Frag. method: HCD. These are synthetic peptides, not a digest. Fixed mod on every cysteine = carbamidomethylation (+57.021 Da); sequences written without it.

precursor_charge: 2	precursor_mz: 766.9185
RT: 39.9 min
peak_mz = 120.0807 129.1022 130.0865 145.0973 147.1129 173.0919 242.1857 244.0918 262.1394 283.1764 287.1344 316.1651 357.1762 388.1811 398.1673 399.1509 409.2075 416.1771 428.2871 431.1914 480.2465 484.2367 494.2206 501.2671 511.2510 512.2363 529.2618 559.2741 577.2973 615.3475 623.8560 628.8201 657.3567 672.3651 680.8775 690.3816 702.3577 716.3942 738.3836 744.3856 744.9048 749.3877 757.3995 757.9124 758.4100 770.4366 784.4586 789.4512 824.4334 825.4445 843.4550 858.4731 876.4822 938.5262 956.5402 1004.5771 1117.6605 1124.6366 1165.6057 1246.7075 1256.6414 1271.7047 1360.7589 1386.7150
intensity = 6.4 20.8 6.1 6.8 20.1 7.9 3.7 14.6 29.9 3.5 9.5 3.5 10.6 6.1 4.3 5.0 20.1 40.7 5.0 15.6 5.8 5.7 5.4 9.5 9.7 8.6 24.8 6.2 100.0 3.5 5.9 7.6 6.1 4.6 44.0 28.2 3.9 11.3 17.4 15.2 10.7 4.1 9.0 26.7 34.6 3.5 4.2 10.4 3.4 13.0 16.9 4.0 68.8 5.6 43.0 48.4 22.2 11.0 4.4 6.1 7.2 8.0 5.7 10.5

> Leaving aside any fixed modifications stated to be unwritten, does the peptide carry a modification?
No modifications to list.

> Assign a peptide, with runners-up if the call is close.
TANELKSVLPAFDK [very high]

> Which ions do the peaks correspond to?
147.1129 (y1) | 262.1394 (y2) | 409.2075 (y3) | 480.2465 (y4) | 577.2973 (y5) | 690.3816 (y6) | 789.4512 (y7) | 876.4822 (y8) | 1004.5771 (y9) | 1117.6605 (y10) | 1246.7075 (y11) | 623.8560 (y11++) | 680.8775 (y12++) | 716.3942 (y13++) | 173.0919 (b2) | 287.1344 (b3) | 416.1771 (b4) | 529.2618 (b5) | 657.3567 (b6) | 744.3856 (b7) | 843.4550 (b8) | 956.5402 (b9) | 1124.6366 (b11) | 1271.7047 (b12) | 1386.7150 (b13) | 129.1022 (y1-H2O) | 130.0865 (y1-NH3) | 672.3651 (y6-H2O) | 858.4731 (y8-H2O) | 615.3475 (y11-NH3++) | 398.1673 (b4-H2O) | 399.1509 (b4-NH3) | 511.2510 (b5-H2O) | 512.2363 (b5-NH3) | 825.4445 (b8-H2O) | 938.5262 (b9-H2O) | 145.0973 (a2) | 388.1811 (a4) | 501.2671 (a5) | 757.9124 (prec-H2O++) | 758.4100 (prec-NH3++) | 242.1857 (int. LK) | 244.0918 (int. NE) | 316.1651 (int. PAF) | 357.1762 (int. NEL) | 428.2871 (int. LKSV) | 431.1914 (int. PAFD) | 120.0807 (imm. F)

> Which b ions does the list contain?
b2, b3, b4, b5, b6, b7, b8, b9, b11, b12 and b13.